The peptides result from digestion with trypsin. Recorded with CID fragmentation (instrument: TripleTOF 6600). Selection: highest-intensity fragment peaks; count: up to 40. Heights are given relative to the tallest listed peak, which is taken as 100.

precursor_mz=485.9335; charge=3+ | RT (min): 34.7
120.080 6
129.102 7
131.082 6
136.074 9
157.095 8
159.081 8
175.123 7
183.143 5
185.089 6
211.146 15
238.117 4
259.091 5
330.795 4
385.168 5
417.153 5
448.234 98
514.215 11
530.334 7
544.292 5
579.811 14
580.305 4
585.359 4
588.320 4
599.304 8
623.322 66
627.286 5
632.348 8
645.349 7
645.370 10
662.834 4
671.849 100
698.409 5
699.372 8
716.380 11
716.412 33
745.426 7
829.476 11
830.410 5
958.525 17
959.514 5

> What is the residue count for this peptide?
Its length is 13 residues.

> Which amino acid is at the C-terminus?
It is lysine (K).

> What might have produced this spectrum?
IPSAEEIADRINK
Conf.: 99%
Other contenders: nothing close

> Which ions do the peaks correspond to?
129.10,y1-H2O
131.08,y2++
211.15,b2
259.09,int EE
448.23,y12+++
514.22,int PSAEE
530.33,y4
544.29,y9++
579.81,y10++
599.30,a6
623.32,y11++
627.29,b6
645.37,y5
662.83,y12-H2O++
671.85,y12++
699.37,y6-NH3
716.41,y6
829.48,y7
958.53,y8